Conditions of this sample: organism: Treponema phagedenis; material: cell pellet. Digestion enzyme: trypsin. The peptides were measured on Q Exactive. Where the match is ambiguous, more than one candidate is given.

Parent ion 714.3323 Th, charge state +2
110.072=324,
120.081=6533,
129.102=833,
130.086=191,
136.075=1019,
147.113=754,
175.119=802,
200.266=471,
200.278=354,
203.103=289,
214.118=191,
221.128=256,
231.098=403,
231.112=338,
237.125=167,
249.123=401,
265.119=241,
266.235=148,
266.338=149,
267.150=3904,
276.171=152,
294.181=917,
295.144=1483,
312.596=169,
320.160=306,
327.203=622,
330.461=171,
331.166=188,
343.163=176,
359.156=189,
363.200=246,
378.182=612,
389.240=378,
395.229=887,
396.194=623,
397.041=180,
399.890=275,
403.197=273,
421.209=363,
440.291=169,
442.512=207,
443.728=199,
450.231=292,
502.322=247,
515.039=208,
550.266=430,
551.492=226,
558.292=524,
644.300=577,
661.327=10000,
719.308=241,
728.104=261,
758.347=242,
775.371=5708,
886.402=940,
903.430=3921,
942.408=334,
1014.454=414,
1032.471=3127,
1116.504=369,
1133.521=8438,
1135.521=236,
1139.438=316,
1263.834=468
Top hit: FFTEQNPNSSTR (0.99)
Modified residues: none | Molecular formula: C61H90N18O22 | Theoretical neutral mass: 1426.6477 Da | Share of listed intensity explained: 79% | Backbone bonds with an ion: 9 of 11 | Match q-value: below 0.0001 | Measured neutral mass: 1426.650 Da | Residues the ladder does not order: P7-N8
Identified fragments:
- 120.081: immonium F
- 175.119: y1
- 203.103: internal-TE-CO
- 221.128: internal-FT-CO
- 231.098: internal-TE
- 231.112: internal-FT-H2O
- 249.123: internal-FT
- 267.150: a2
- 276.171: y2
- 295.144: b2
- 331.166: y6 2+
- 359.156: internal-TEQ
- 363.200: y3
- 378.182: b3-H2O
- 396.194: b3
- 450.231: y4
- 644.300: y6-NH3
- 661.327: y6
- 758.347: y7-NH3
- 775.371: y7
- 886.402: y8-NH3
- 903.430: y8
- 1014.454: y9-H2O
- 1032.471: y9
- 1116.504: y10-NH3
- 1133.521: y10